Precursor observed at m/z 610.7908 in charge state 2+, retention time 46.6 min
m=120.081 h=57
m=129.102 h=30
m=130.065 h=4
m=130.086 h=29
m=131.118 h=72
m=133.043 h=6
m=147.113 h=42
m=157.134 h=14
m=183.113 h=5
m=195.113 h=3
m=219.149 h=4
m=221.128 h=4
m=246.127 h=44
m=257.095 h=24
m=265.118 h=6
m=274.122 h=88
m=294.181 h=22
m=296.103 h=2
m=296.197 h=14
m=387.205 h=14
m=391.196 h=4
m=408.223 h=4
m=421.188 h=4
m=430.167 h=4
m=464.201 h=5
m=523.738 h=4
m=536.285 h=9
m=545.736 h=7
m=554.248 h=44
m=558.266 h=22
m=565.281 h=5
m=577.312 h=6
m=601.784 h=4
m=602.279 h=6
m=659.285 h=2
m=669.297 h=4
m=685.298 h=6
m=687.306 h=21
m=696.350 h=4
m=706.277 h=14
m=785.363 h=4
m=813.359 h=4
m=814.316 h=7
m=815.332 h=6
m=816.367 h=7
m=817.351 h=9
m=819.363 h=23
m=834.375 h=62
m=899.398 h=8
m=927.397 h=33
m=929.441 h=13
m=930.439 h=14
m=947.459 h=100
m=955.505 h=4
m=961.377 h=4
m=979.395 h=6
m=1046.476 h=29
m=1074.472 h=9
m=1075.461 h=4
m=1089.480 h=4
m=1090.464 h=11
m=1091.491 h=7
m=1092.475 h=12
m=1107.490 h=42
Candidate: LC[Carbamidomethyl]LFEGANFK and a sodium ion in place of a proton (+21.982 Da), position not fixed by the fragments
Reliability: 0.90
Measured neutral mass: 1219.567 Da
Assignments: 120.081 (immonium F), 129.102 (y1-H2O), 130.086 (y1-NH3), 133.043 (immonium C(cam)), 147.113 (y1), 246.127 (a2), 274.122 (b2), 294.181 (y2), 387.205 (b3), 391.196 (y3-NH3), 408.223 (y3), 421.188 (C[Carbamidomethyl]LF internal), 536.285 (y5), 545.736 (y9-NH3^2), 554.248 (y9^2), 601.784 (prec-H2O^2), 602.279 (prec-NH3^2), 669.297 (y6-H2O), 685.298 (b5), 687.306 (y6), 785.363 (a7), 813.359 (b7), 816.367 (y7-H2O), 817.351 (y7-NH3), 834.375 (y7), 927.397 (b8), 929.441 (y8-H2O), 930.439 (y8-NH3), 947.459 (y8), 1046.476 (a9), 1074.472 (b9), 1089.480 (y9-H2O), 1090.464 (y9-NH3), 1107.490 (y9)

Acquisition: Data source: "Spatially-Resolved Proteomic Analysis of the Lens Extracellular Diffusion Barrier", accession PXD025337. Species: Bos taurus. enzyme=trypsin. The peptide ions were fragmented by HCD; the mass spectrometer was Q Exactive Plus.